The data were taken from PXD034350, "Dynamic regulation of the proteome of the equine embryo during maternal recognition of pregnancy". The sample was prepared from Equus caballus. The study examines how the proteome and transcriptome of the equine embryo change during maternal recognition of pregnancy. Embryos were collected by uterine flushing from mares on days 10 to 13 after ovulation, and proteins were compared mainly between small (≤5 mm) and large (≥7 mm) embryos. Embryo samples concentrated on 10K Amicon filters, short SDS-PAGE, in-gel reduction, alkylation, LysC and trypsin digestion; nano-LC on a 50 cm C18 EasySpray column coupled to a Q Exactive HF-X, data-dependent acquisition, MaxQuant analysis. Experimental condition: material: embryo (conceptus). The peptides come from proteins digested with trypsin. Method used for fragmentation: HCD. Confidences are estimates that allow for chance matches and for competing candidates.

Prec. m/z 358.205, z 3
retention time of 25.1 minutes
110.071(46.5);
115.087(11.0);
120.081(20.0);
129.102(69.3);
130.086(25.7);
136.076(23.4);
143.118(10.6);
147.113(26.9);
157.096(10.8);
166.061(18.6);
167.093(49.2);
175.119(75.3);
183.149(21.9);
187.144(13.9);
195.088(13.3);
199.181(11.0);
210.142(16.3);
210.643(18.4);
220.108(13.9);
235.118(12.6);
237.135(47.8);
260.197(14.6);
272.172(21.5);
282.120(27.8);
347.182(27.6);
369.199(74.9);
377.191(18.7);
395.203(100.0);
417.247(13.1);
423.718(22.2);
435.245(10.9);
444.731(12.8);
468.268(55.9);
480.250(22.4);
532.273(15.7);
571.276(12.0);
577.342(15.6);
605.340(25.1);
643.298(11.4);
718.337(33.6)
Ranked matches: {"H[Carbamidomethyl]SLPLVGHR": 0.80, "[Carbamidomethyl]-HSLPLVGHR": 0.10}
Organism: Equus caballus; Precursor neutral mass: 1071.593 Da
Fragment assignments for the first candidate: [(110.071, "immonium H"), (129.102, "internal-VG-CO"), (157.096, "internal-VG"), (167.093, "a1"), (175.119, "y1"), (195.088, "internal-GH"), (282.120, "b2"), (369.199, "y3"), (377.191, "b3-H2O"), (395.203, "b3"), (468.268, "y4"), (577.342, "a5"), (605.340, "b5")]